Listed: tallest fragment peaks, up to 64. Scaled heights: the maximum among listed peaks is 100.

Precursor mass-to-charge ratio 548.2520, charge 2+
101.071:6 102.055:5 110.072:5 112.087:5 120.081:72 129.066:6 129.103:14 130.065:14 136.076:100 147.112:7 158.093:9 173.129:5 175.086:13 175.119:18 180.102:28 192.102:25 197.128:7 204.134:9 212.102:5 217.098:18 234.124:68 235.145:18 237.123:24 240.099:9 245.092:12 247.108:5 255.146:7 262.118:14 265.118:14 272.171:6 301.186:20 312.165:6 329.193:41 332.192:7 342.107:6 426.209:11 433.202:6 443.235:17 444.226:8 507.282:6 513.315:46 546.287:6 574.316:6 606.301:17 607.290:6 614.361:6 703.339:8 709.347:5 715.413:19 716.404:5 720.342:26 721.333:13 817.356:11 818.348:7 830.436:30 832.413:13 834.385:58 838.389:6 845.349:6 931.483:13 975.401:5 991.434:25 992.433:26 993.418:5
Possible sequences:
1) NFNNYNGPR, 99%
Molecular formula: C47H66N16O15
Calculated mass: 1094.4894 Da
Error: +0.1 ppm
Bonds covered: 7 of 8
Taxon: Drosophila melanogaster
Measured neutral mass: 1094.489 Da
Residues whose order the peaks leave open: N1-F2
Explained peaks: y1 175.12 | y2 272.17 | y3 329.19 | y4 443.24 | y5 606.30 | y6 720.34 | y7 834.39 | b2 262.12 | y1-NH3 158.09 | y2-NH3 255.15 | y3-NH3 312.17 | y4-NH3 426.21 | y7-NH3 817.36 | b2-NH3 245.09 | a2 234.12 | immonium R-NH3 112.09 | immonium F 120.08 | immonium Y 136.08

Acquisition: Sample species: Drosophila melanogaster. The protein sample was treated with trypsin for digestion. Mass spectrometer: Q Exactive. Fragmentation method: HCD.